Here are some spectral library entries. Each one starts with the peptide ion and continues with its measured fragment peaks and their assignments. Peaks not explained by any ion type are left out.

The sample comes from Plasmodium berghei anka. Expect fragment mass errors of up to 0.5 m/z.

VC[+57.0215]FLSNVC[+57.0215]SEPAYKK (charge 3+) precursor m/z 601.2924
260.11   43 <b2>
275.15   27 <y2>
407.04   27 <b3>
421.16   18 <y3-NH3>
438.23   21 <y3>
460.13   22 <y12-H2O^3 or y12-NH3^3>
606.22   100 <y5>
642.20   42 <y11^2>
721.17   24 <b6>
822.31   42 <y7>
823.26   24 <y7 13C>
982.34   78 <y8>
983.35   50 <y8 13C>
1081.40   23 <y9>
1282.46   34 <y11>
1283.45   31 <y11 13C>
Chance of being right: 99%

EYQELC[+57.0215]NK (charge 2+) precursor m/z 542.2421
129.16   100 <y1-H2O>
136.13   74 <imm(Y)>
147.04   32 <y1>
244.13   21 <y2-NH3>
261.16   37 <y2>
265.15   49 <a2>
275.14   31 <b2-H2O>
332.09   24 <y5^2>
387.37   22 <y6-H2O^2>
403.18   36 <b3-H2O or y3-H2O>
421.18   50 <y3 or b3>
534.26   45 <y4>
663.33   38 <y5>
791.37   20 <y6>
Chance of being right: 99%